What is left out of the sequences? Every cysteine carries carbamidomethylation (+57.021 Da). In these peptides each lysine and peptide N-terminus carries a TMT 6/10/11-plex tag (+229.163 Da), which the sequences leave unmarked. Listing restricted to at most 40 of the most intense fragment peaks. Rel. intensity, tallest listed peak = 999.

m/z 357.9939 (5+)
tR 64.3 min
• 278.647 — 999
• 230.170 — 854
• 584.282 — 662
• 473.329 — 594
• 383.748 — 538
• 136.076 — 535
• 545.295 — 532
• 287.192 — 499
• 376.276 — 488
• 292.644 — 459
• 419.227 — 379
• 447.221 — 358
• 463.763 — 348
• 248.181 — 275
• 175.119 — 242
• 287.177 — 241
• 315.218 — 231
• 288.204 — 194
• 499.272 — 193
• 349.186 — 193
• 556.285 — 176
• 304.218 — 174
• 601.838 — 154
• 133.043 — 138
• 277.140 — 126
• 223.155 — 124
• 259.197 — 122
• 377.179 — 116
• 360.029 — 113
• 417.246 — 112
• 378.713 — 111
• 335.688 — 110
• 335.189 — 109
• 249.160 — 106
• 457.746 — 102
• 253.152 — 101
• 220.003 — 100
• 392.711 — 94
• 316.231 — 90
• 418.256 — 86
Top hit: GCHIYCHRPK (confidence 99%)
Mods: only the fixed ones
Formula: C72[13C]8H126N22[15N]2O18S2
Calculated monoisotopic mass: 1784.9332 Da
Precursor error: -0.1 ppm
Bonds covered: 9 of 9
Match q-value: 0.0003
Protein match: Bromodomain adjacent to zinc finger domain protein 2A (BAZ2A, Q9UIF9)
Taxon: Homo sapiens
Measured neutral mass: 1784.933 Da
Labelled peaks: y1 = 376.28, y2 = 473.33, y3 2+ = 315.22, y4 2+ = 383.75, y5 2+ = 463.76, y6 2+ = 545.30, y7 2+ = 601.84, b1 = 287.19, b2 = 447.22, b3 = 584.28, b3 2+ = 292.64, b4 2+ = 349.19, a1 = 259.20, a2 = 419.23, a3 = 556.29, Imm-C(cam) = 133.04, Imm-Y = 136.08, cleaved tag = 230.17

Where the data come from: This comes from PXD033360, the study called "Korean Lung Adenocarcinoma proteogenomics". Derived from Homo sapiens. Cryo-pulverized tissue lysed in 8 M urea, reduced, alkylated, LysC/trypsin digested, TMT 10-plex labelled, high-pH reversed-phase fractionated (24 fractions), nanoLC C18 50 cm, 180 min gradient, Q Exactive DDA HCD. Protein digestion was performed with trypsin. Tandem mass spectra were obtained on Q Exactive by means of HCD fragmentation.